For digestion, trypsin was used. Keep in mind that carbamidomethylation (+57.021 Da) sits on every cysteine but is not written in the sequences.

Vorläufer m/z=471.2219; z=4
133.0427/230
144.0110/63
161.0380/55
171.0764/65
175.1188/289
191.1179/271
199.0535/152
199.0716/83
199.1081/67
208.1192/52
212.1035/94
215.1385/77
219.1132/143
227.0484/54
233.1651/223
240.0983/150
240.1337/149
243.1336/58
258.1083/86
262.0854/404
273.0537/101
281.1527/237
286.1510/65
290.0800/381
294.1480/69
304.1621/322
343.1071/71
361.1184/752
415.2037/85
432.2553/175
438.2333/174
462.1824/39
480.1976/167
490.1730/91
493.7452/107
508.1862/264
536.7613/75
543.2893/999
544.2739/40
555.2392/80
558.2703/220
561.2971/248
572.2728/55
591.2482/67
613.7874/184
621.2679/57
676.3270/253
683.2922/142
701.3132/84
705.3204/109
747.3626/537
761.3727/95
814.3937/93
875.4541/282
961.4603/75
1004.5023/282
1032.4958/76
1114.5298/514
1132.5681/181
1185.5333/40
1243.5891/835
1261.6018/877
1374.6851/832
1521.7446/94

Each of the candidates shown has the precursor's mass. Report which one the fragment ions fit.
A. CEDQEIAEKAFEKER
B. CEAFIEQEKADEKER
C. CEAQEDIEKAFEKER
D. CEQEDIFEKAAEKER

Result: B, CEAFIEQEKADEKER.

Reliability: 0.99
Fragment assignments:
- y4-H2O, 543.2893
- y10, 1261.6018
- y10-H2O, 1243.5891
- y11, 1374.6851
- b3, 361.1184
- y6, 747.3626
- a2, 262.0854
- b2, 290.0800
- y2, 304.1621
- y1, 175.1188
- y7, 875.4541
- y8, 1004.5023
- internal AF-CO, 191.1179
- b4, 508.1862
- y5, 676.3270
- y4, 561.2971
- y4^2, 281.1527
- a1, 133.0427
- y9-NH3^2, 558.2703
- y9, 1132.5681
- y3, 432.2553
- y7^2, 438.2333
- internal EQ-H2O, 240.0983
- internal AF, 219.1132
- y8-H2O^2, 493.7452
- y12^2, 761.3727
- y12, 1521.7446
- b4-H2O, 490.1730
- internal EQ, 258.1083
- internal IE-CO, 215.1385
- b3-H2O, 343.1071
- y2-H2O, 286.1510
- internal IE, 243.1336
- b5, 621.2679
- y3-NH3^2, 208.1192
- y4-NH3, 544.2739